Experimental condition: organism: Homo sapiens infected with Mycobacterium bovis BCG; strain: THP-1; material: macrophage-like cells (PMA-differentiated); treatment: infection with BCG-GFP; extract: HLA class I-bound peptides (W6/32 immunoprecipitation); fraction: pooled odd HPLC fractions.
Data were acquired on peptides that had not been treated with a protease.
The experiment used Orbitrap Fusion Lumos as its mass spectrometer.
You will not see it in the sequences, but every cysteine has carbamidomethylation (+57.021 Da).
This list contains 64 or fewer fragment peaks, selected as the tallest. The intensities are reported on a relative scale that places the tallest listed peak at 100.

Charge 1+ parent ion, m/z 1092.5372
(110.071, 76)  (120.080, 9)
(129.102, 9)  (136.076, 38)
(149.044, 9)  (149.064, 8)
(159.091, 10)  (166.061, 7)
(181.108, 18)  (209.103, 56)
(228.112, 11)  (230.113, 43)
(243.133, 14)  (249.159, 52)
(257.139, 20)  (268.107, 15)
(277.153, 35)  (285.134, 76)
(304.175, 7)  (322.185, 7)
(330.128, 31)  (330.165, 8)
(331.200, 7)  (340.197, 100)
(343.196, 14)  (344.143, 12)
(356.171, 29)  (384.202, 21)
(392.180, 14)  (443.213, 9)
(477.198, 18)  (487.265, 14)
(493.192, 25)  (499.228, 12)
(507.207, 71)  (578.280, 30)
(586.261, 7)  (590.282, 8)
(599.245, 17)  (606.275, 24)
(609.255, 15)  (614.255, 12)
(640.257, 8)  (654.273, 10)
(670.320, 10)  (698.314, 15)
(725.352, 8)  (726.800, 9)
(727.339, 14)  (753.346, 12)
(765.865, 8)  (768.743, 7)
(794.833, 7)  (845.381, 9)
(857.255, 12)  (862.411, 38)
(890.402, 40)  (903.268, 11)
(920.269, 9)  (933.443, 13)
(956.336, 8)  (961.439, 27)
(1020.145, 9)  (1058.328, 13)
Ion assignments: 340.197 (y3 +HAL); 487.265 (y4 +F); 277.153 (b2 +YI); 392.180 (b3 +D); 507.207 (b4 +D); 606.275 (b5 +V); 753.346 (b6 +F); 890.402 (b7 +H); 961.439 (b8 +A); 322.185 (y3-H2O); 249.159 (a2); 578.280 (a5); 725.352 (a6); 862.411 (a7); 933.443 (a8); 330.128 (int DDV); 344.143 (int IDD); 356.171 (int FHA); 384.202 (int VFH); 443.213 (int IDDV); 477.198 (int DDVF); 499.228 (int DVFH); 110.071 (imm(H)); 120.080 (imm(F)); 136.076 (imm(Y))
Putative peptide: YIDDVFHAL (prob. 0.99)
Mods: none
Elemental formula: C52H73N11O15
Theoretical neutral mass: 1091.5288 Da
Error: +1.1 ppm
Cleavages seen: 7 of 8
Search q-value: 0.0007
Protein match: GTP-binding protein Rit1 (RIT1, Q92963)
Protein positions: 170-178
Neutral mass: 1091.530 Da